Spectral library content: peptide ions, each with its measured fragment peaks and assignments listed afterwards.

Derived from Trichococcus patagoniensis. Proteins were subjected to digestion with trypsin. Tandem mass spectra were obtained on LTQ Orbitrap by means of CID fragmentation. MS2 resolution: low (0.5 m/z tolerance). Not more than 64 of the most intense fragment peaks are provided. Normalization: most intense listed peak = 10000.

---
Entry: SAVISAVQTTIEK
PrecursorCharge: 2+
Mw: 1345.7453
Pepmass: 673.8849
Mz: [204.1, 258.1, 299.8, 315.3, 333.0, 341.0, 370.6, 389.1, 397.9, 399.0, 458.1, 470.0, 490.3, 499.6, 500.3, 511.0, 519.1, 528.8, 529.4, 541.6, 542.2, 545.1, 568.9, 573.6, 587.4, 591.2, 594.8, 610.2, 616.4, 620.1, 628.2, 638.0, 641.1, 655.4, 656.2, 664.7, 705.7, 719.0, 731.0, 756.0, 760.3, 774.2, 800.4, 818.2, 847.3, 857.1, 872.9, 889.4, 940.1, 947.8, 948.4, 958.2, 976.5, 1014.1, 1029.5, 1046.9, 1047.5, 1052.9, 1071.1, 1089.3, 1125.1, 1143.3, 1146.1, 1200.3]
ab: [1035, 1215, 1737, 941, 1321, 858, 2163, 1013, 1097, 1622, 1022, 2383, 2734, 1242, 1438, 2192, 1038, 2715, 832, 862, 2842, 1464, 1300, 2261, 1088, 1835, 1112, 925, 2920, 764, 3372, 2286, 1245, 10000, 4431, 6348, 959, 2126, 899, 1687, 3154, 742, 800, 4800, 5420, 2546, 747, 2725, 1460, 765, 8276, 2566, 7173, 912, 720, 4275, 4119, 969, 998, 3279, 768, 6270, 1868, 2247]
assignment: [null, "b3", null, null, null, null, null, "y3", null, null, "b5", null, "y4", null, null, "b6-H2O", null, null, null, null, null, "y10 2+", null, null, null, "y5", "y11 2+", "b7-H2O", null, null, "b7", null, null, null, null, "p-H2O 2+", null, "y6", null, null, null, null, null, "y7", null, "b9", null, "y8", null, null, null, "b10", "y9", null, null, null, null, null, null, "y10", null, null, null, "b12"]
Reliability: secure, 99%

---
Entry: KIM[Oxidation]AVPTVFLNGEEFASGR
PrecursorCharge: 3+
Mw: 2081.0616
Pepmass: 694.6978
Mz: [232.3, 319.2, 390.1, 419.7, 502.4, 530.9, 537.2, 558.6, 559.4, 579.2, 580.2, 583.3, 589.1, 591.1, 595.8, 607.6, 615.6, 627.6, 633.1, 634.1, 635.4, 666.0, 670.8, 672.3, 674.5, 675.8, 676.5, 677.1, 678.5, 679.6, 682.3, 683.1, 736.1, 739.3, 741.9, 764.5, 773.1, 776.9, 780.1, 804.4, 834.5, 838.5, 846.9, 849.2, 852.5, 856.1, 858.4, 859.7, 873.3, 876.3, 882.2, 885.5, 886.4, 892.0, 893.7, 914.5, 917.5, 925.7, 926.6, 949.2, 949.8, 954.4, 966.4, 1003.4]
ab: [676, 2020, 1346, 1082, 2124, 715, 1506, 4971, 1890, 5425, 898, 920, 837, 2671, 1210, 1046, 3093, 1041, 1059, 659, 1181, 971, 680, 727, 1029, 1170, 2369, 4211, 718, 929, 1036, 3149, 738, 663, 1141, 824, 1046, 771, 792, 685, 1884, 853, 2639, 774, 814, 2124, 1389, 751, 1489, 1016, 5269, 10000, 1381, 856, 1075, 673, 1455, 5078, 1394, 1100, 6030, 773, 1355, 1559]
assignment: ["y2", "y3", "y4", null, "b9 2+", null, "y5", "b10 2+", null, null, null, null, null, null, null, null, "b11 2+", null, null, null, "b12-H2O 2+", null, null, null, null, null, null, null, null, null, null, null, null, "b7-H2O", null, "b14-H2O 2+", null, null, null, null, null, null, "b15 2+", null, "y8", null, null, null, null, null, "b16 2+", null, null, null, null, null, null, "b17 2+", null, null, null, "b18 2+", "y9", "b9"]
Reliability: secure, 99%

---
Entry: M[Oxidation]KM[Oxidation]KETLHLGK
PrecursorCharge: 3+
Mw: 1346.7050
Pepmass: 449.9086
Mz: [129.1, 204.2, 276.2, 317.3, 331.7, 334.9, 340.7, 359.2, 390.1, 391.4, 392.4, 394.2, 399.6, 401.1, 407.2, 408.1, 413.8, 415.6, 416.6, 417.4, 419.5, 420.8, 422.1, 422.7, 423.5, 428.7, 429.6, 432.0, 433.0, 437.6, 438.2, 439.3, 440.3, 441.1, 442.2, 442.8, 443.9, 470.5, 484.2, 501.0, 502.5, 507.8, 516.5, 525.9, 527.6, 532.5, 533.3, 537.0, 540.5, 541.2, 546.7, 551.3, 558.8, 563.9, 566.1, 567.0, 569.3, 572.9, 578.1, 591.7, 592.7, 601.4, 610.5, 668.3]
ab: [288, 275, 297, 249, 331, 268, 479, 374, 304, 475, 331, 377, 720, 387, 1006, 247, 1030, 515, 945, 287, 298, 408, 619, 3860, 339, 10000, 234, 997, 530, 552, 1674, 255, 554, 515, 342, 233, 534, 234, 571, 339, 320, 264, 1497, 287, 435, 1229, 347, 567, 636, 496, 243, 611, 237, 379, 535, 432, 635, 2128, 233, 433, 397, 2839, 1863, 406]
assignment: [null, "y2", null, "y3", null, null, null, null, null, null, null, null, null, null, null, null, null, null, null, null, null, null, null, null, null, null, null, null, null, null, null, null, null, null, null, null, null, null, null, null, null, null, "b8 2+", null, null, null, null, null, null, null, null, "b4", null, null, null, null, null, "b9 2+", null, null, null, null, null, null]
Reliability: secure, 99%

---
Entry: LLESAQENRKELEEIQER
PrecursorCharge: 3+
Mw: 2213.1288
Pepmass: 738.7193
Mz: [545.3, 574.9, 580.4, 620.6, 621.4, 640.8, 641.6, 649.8, 650.7, 651.8, 657.4, 658.1, 663.2, 663.8, 665.1, 666.2, 674.3, 675.2, 695.6, 701.3, 706.5, 720.4, 722.4, 723.1, 727.1, 729.3, 730.3, 762.3, 770.8, 772.1, 778.4, 786.8, 787.6, 803.3, 804.4, 817.4, 835.7, 842.1, 843.1, 851.1, 852.1, 886.7, 887.5, 891.0, 892.1, 916.4, 917.5, 921.4, 922.1, 930.3, 931.1, 955.7, 956.5, 977.0, 985.8, 986.5, 994.5, 995.2, 1020.7, 1043.1, 1046.0, 1050.9, 1051.6, 1057.2]
ab: [743, 409, 353, 1394, 344, 416, 292, 1249, 576, 303, 1619, 1085, 1061, 3984, 661, 363, 497, 574, 502, 2961, 687, 329, 1267, 684, 974, 482, 748, 364, 512, 332, 750, 648, 763, 765, 344, 371, 441, 690, 710, 2639, 397, 1271, 775, 381, 286, 538, 428, 688, 444, 6455, 1731, 380, 400, 683, 2371, 1514, 5327, 10000, 1004, 367, 291, 439, 807, 363]
assignment: ["y4", null, null, "y15 3+", null, null, null, "b11 2+", null, null, null, null, null, "y16 3+", null, null, "y5", null, null, "y17 3+", null, null, "y11 2+", null, null, null, null, null, null, null, null, null, null, "y6", "y6 iso1", null, null, null, null, "y13 2+", null, "y14 2+", null, null, null, "y7", null, null, null, "y15 2+", null, null, null, null, null, null, "y16 2+", null, "b17 2+", null, null, null, null, null]
Reliability: secure, 99%